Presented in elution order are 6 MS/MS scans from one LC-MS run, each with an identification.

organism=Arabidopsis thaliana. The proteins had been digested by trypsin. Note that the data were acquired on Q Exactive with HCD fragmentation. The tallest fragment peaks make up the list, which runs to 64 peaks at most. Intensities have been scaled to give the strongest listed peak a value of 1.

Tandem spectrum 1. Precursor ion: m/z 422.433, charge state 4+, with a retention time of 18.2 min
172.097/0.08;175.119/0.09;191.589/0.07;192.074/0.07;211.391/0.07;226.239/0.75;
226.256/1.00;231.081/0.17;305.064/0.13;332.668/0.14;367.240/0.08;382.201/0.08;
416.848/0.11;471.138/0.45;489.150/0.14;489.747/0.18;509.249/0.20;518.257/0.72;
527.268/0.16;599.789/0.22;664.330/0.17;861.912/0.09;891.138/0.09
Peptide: HS(ph)PSYGSQVHGGTHR 99%
What each peak is:
* 175.119 = y1
* 305.064 = b2
* 332.668 = y6++
* 382.201 = y7++
* 471.138 = b4-H2O
* 489.150 = b4
* 489.747 = y9++
* 518.257 = y10++
* 527.268 = y5
* 599.789 = y11++
* 664.330 = y6

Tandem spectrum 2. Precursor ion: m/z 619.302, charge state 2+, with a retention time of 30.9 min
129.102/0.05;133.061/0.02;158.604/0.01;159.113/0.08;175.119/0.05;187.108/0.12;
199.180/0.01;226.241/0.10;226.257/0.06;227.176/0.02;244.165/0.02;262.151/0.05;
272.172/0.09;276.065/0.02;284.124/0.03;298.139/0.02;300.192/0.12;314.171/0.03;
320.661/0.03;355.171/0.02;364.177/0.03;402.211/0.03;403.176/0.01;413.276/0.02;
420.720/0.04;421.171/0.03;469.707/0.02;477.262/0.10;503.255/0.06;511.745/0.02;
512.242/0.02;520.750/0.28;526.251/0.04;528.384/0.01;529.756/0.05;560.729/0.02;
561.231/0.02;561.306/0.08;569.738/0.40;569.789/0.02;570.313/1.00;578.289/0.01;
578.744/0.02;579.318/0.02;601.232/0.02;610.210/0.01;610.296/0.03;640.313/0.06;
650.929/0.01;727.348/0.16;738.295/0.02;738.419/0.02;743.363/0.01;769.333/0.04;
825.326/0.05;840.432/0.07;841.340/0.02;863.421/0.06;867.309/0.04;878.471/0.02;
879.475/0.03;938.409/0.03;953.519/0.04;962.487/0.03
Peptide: SVLLSHTAS(ph)SR 95%
What each peak is:
* 159.113 = a2
* 175.119 = y1
* 187.108 = b2
* 199.180 = internal-LL-CO
* 227.176 = internal-LL
* 262.151 = y2
* 300.192 = b3
* 320.661 = y6-H3PO4++
* 364.177 = y7-H3PO4++
* 402.211 = y4-H3PO4
* 413.276 = b4
* 420.720 = y8-H3PO4++
* 469.707 = y8++
* 477.262 = y9-H3PO4++
* 503.255 = y5-H3PO4
* 526.251 = y9++
* 570.313 = prec-H3PO4++
* 601.232 = y5
* 610.296 = prec-H2O++
* 640.313 = y6-H3PO4
* 727.348 = y7-H3PO4
* 738.295 = y6
* 738.419 = b7
* 825.326 = y7
* 840.432 = y8-H3PO4
* 878.471 = b9-H3PO4
* 938.409 = y8
* 953.519 = y9-H3PO4

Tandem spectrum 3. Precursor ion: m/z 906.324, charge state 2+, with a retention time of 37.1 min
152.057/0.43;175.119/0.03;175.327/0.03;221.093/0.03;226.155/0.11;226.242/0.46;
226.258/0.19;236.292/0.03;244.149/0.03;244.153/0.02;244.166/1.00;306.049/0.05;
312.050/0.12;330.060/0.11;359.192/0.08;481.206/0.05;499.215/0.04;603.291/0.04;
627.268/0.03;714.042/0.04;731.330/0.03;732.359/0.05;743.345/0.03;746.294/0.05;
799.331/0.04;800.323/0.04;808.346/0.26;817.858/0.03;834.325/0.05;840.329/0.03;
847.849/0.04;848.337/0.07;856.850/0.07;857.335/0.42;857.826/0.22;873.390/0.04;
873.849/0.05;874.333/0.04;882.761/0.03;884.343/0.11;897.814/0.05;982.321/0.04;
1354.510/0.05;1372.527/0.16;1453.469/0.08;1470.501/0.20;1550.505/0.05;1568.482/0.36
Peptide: DTEDRES(ph)S(ph)PEFDPK 90%
What each peak is:
* 226.155 = y2-H2O
* 244.166 = y2
* 359.192 = y3
* 627.268 = y10-H3PO4++
* 732.359 = y6
* 746.294 = b6
* 857.335 = prec-H3PO4++
* 897.814 = prec-NH3++
* 982.321 = b8-H3PO4
* 1470.501 = b12-H3PO4
* 1568.482 = b12

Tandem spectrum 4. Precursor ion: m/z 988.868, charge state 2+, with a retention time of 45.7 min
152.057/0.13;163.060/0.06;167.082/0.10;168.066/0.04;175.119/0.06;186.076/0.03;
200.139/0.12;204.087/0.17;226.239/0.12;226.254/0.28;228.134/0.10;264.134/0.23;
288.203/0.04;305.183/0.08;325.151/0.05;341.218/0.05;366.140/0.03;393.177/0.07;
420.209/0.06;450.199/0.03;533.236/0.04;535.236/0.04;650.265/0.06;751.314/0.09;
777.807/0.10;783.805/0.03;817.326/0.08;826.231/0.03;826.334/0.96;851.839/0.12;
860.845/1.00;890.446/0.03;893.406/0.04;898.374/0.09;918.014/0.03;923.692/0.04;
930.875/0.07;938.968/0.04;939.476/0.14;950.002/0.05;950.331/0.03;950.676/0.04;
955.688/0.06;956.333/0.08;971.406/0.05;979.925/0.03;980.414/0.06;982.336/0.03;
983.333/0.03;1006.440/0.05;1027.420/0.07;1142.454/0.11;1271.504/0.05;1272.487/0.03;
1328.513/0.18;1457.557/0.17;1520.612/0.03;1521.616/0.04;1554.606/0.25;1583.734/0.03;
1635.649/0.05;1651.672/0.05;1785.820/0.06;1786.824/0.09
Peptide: ASS(ph)PPEGEDEFTDDDGTK 95%; or AS(ph)SPPEGEDEFTDDDGTK 5%
Positional isomers that this scan does not fully resolve.
What each peak is under the best match:
* 305.183 = y3
* 325.151 = b4-H3PO4
* 420.209 = y4
* 535.236 = y5
* 650.265 = y6
* 751.314 = y7
* 777.807 = y14++
* 817.326 = y15-H2O++
* 826.334 = y15++
* 860.845 = y16-H3PO4++
* 898.374 = y8
* 1027.420 = y9
* 1142.454 = y10
* 1271.504 = y11
* 1328.513 = y12
* 1457.557 = y13
* 1554.606 = y14
* 1651.672 = y15

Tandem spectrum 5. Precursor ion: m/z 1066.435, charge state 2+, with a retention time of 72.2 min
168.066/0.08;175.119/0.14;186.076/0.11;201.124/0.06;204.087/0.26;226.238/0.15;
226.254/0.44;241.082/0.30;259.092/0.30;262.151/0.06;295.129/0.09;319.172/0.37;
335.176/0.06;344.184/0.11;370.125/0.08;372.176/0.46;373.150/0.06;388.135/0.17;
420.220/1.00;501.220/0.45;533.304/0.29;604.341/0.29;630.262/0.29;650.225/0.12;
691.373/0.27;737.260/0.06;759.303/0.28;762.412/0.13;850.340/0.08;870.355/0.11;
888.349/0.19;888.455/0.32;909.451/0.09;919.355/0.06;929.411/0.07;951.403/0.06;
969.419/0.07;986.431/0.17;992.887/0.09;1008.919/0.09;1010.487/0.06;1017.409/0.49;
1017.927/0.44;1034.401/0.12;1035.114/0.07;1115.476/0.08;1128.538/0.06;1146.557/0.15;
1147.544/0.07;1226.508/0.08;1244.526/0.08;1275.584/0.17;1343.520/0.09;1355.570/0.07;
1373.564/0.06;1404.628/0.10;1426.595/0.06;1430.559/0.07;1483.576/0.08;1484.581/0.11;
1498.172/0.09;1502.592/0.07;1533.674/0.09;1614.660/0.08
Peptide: (ac)-SEIEEEEEEGS(ph)ASAITGSR 99%
What each peak is:
* 175.119 = y1
* 241.082 = b2-H2O
* 259.092 = b2
* 262.151 = y2
* 319.172 = y3
* 344.184 = a3
* 370.125 = internal-EEE-H2O
* 372.176 = b3
* 388.135 = internal-EEE
* 420.220 = y4
* 501.220 = b4
* 533.304 = y5
* 604.341 = y6
* 630.262 = b5
* 691.373 = y7
* 759.303 = b6
* 762.412 = y8
* 888.349 = b7
* 888.455 = y10-H3PO4
* 929.411 = y9
* 986.431 = y10
* 1115.476 = y11
* 1226.508 = y12-H2O
* 1244.526 = y12
* 1275.584 = y13-H3PO4
* 1343.520 = b12-H3PO4
* 1373.564 = y13
* 1404.628 = y14-H3PO4
* 1484.581 = y14-H2O
* 1502.592 = y14
* 1533.674 = y15-H3PO4
* 1614.660 = b15-H3PO4

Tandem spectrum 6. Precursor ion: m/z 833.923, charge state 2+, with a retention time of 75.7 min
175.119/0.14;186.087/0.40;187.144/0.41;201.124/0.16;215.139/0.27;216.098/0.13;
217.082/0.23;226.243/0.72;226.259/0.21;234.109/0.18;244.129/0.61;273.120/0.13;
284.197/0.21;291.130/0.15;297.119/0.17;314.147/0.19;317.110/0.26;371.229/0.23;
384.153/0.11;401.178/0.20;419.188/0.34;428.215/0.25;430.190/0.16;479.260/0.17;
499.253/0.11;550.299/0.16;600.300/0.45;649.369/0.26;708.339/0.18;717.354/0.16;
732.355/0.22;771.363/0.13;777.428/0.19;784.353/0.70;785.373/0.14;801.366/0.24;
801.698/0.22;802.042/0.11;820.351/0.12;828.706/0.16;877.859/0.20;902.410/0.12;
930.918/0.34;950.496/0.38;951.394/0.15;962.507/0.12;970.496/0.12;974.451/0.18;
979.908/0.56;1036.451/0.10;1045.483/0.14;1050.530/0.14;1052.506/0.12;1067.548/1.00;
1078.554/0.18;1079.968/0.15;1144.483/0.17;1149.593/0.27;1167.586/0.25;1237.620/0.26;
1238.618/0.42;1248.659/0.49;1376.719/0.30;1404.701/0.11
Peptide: GLISGGDPPGVQAVQGQS 99%
What each peak is:
* 216.098 = y2-H2O
* 217.082 = y2-NH3
* 234.109 = y2
* 273.120 = y3-H2O
* 284.197 = b3
* 291.130 = y3
* 314.147 = internal-QGQ
* 317.110 = internal-SGGD
* 371.229 = b4
* 401.178 = y4-H2O
* 419.188 = y4
* 479.260 = internal-PPGVQ
* 550.299 = internal-PPGVQA
* 600.300 = b7
* 717.354 = y7
* 950.496 = b11
* 970.496 = y10
* 1050.530 = y11-NH3
* 1067.548 = y11
* 1078.554 = b12
* 1149.593 = b13
* 1248.659 = b14
* 1376.719 = b15